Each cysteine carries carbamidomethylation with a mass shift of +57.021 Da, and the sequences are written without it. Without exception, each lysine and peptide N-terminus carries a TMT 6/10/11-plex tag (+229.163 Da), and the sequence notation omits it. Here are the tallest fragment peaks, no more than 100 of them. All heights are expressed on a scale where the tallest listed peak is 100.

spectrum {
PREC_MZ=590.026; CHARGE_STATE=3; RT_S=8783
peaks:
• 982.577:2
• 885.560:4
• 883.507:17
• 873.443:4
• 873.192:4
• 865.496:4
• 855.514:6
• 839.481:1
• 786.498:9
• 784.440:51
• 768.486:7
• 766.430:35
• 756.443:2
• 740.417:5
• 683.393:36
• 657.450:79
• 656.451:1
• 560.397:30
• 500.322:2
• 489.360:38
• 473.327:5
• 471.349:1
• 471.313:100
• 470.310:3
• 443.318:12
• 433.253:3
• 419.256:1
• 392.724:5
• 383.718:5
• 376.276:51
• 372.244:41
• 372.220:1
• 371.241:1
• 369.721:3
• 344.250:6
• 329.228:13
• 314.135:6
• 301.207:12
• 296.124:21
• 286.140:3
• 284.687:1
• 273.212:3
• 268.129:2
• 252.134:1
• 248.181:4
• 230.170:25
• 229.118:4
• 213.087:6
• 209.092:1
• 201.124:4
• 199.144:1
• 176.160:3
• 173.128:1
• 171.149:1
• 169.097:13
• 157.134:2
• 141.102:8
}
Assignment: AAVPDTVVEPALK [0.99]
Modified residues: only the fixed ones
Chemical formula: C75[13C]8H140N16[15N]2O23
Bond coverage: 11 of 12
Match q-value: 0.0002
From protein: Villin-1 (VIL1, P09327)
Residues: 238-250
Taxon: Homo sapiens
Neutral mass: 1767.056 Da
Residues the ladder does not order: P4-D5
What each peak is:
int(PA-CO): 141.102
int(PA): 169.097
int(VV-CO): 171.149
int(TV-CO): 173.128
int(VV): 199.144
int(TV): 201.124
int(PD): 213.087
int(VE): 229.118
whole tag: 230.170
a1: 273.212
int(PDT-H2O): 296.124
b1: 301.207
int(PDT): 314.135
y4++: 329.228
a2: 344.250
b2: 372.244
y1: 376.276
a3: 443.318
b3: 471.313
y2-H2O: 471.349
y2: 489.360
y3: 560.397
y4: 657.450
b5: 683.393
a6: 756.443
b6-H2O: 766.430
y5-H2O: 768.486
b6: 784.440
y5: 786.498
a7: 855.514
b7-H2O: 865.496
b7: 883.507
y6: 885.560
b8: 982.577

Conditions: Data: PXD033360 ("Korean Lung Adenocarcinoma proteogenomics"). This one is from Homo sapiens. Experimental condition: material: lung tissue; clinical group: never-smoker lung adenocarcinoma without EGFR or ALK alteration; extract: tryptic peptides, high-pH reversed-phase fraction, global proteome; fraction: 13. Digested with trypsin. Tandem mass spectra were obtained on Q Exactive by means of HCD fragmentation.